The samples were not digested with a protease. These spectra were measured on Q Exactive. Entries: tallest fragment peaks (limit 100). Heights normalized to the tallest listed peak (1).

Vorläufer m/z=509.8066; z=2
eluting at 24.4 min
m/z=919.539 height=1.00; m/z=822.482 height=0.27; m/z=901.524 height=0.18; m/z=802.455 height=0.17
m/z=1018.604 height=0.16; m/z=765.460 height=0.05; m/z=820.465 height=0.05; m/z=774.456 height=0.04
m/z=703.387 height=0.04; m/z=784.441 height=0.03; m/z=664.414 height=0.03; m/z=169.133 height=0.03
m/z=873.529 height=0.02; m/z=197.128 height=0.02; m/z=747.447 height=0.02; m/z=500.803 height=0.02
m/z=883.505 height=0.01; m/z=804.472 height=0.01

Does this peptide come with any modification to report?
No modifications to list.

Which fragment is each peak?
169.133 → a2
197.128 → b2
500.803 → precursor-H2O++
664.414 → y5
703.387 → int. PGTYRK
747.447 → y6-H2O
765.460 → y6
774.456 → a7
784.441 → b7-H2O
802.455 → b7
804.472 → y7-H2O
822.482 → y7
873.529 → a8
883.505 → b8-H2O
901.524 → b8
919.539 → y8
1018.604 → precursor

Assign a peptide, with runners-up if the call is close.
VPGTYRKVV
Match confidence: 99%
Other candidates: none

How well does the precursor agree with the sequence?
The calculated m/z is 509.8058, so the error is +1.5 ppm.